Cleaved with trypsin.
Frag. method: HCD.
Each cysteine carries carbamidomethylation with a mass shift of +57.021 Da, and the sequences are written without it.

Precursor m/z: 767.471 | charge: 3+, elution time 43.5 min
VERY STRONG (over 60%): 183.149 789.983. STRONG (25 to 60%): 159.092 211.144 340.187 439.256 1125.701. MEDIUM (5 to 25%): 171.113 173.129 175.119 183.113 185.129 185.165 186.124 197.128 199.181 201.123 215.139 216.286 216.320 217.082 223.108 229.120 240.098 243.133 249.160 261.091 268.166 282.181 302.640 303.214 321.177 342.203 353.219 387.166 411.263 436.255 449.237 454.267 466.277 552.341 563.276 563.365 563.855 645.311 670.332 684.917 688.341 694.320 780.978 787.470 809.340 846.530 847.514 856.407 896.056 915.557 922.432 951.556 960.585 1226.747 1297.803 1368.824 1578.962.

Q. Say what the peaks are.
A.
| m/z | ion |
|---|---|
| 171.113 | b2+ |
| 175.119 | y1+ |
| 268.166 | b3+ |
| 282.181 | PIA internal |
| 303.214 | y2+ |
| 340.187 | PIE internal |
| 342.203 | IEV internal |
| 353.219 | PIAA internal |
| 439.256 | PIEV internal |
| 454.267 | PIAAT internal |
| 552.341 | PIEVI internal |
| 684.917 | y12++ |
| 780.978 | y14-H2O++ |
| 787.470 | y6+ |
| 789.983 | y14++ |
| 846.530 | y15++ |
| 896.056 | y16++ |
| 915.557 | y7+ |
| 960.585 | y17++ |
| 1125.701 | y9+ |
| 1226.747 | y10+ |
| 1368.824 | y12+ |
| 1578.962 | y14+ |

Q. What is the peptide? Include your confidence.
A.
- GLPIEVIPIAATPIKLEIEKR - 0.99

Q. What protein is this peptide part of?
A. ribose-5-phosphate isomerase (EmuJ_001185300, A0A068XYK6), residues 167 to 187.

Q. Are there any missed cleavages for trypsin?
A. Yes, 2: after K15 and K20.

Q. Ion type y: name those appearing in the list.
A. y1, y2, y6, y7, y9, y10, y12, y14, y15, y16 and y17.

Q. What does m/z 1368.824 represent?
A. m/z 1368.824 = y12+; the last 12 residues (AATPIKLEIEKR), charge 1+.